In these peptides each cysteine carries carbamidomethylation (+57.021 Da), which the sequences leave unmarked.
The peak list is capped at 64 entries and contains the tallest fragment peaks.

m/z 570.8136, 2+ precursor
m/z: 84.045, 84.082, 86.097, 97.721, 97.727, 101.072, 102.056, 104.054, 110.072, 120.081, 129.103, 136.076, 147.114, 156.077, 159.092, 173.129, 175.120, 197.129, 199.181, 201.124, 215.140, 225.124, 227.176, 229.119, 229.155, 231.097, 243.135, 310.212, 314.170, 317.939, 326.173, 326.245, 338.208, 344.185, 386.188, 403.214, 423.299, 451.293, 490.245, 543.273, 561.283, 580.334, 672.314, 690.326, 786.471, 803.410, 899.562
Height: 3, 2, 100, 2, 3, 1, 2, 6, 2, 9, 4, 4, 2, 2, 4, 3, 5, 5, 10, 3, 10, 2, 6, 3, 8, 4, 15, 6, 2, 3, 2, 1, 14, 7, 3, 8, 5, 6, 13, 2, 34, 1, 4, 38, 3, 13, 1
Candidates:
1. (-17.03)-QLIIEASPMR 0.99
PTMs: cyclisation to pyroglutamate on the N-terminus
Precursor error: +10.3 ppm
Bond coverage: 7 of 9
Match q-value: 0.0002
From protein: Vitellogenin (NEMVEDRAFT_v1g205229, A7S177)
Residues: 1163-1172
Species: Nematostella vectensis
Matched peaks: a1 = 84.045; immonium L/I = 86.097; immonium Q = 101.072; immonium E = 102.056; immonium M = 104.054; y1 = 175.120; a2 = 197.129; int(LI-CO) = 199.181; int(IE-CO) = 215.140; b2 = 225.124; int(LI) = 227.176; int(IE) = 243.135; a3 = 310.212; int(IEA) = 314.170; b3 = 338.208; y3-NH3 = 386.188; y3 = 403.214; a4 = 423.299; b4 = 451.293; y4 = 490.245; y5-H2O = 543.273; y5 = 561.283; b5 = 580.334; y6-H2O = 672.314; y6 = 690.326; y7 = 803.410

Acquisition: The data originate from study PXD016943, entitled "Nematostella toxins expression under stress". The sample material stems from Nematostella vectensis. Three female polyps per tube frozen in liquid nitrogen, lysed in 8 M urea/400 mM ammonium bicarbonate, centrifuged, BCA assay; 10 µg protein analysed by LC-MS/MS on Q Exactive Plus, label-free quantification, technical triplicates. Conditions of this sample: material: whole polyps (3 females pooled); strain: North Carolina population; treatment: control (20 °C, normal conditions). Enzyme used for proteolysis: trypsin. The peptide ions were fragmented by HCD.